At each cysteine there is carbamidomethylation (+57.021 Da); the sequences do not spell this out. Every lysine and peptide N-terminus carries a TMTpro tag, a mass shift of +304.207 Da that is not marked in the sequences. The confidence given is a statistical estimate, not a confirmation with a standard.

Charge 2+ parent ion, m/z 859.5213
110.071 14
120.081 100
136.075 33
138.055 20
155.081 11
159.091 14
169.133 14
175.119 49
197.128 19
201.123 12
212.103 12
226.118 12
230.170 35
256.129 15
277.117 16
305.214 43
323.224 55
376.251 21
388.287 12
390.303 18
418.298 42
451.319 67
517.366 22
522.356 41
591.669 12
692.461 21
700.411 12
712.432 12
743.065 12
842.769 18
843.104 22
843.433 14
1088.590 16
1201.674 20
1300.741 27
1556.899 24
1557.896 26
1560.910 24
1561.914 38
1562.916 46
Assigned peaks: 175.12 is y1, 305.21 is intact tag, 390.30 is a1, 418.30 is b1, 517.37 is b2, 1088.59 is y9, 1201.67 is y10, 1300.74 is y11
Top hit: IVLTTLEIIQDR
Assignment confidence: high
Mods: only the fixed ones; Formula: C71[13C]7H137N17[15N]2O23; Bonds covered: 4 of 11; Observed mass: 1717.028 Da

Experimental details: The sample is from Homo sapiens. Proteolysis was carried out with trypsin. Spectra were acquired by HCD fragmentation; the instrument was Orbitrap Exploris 480.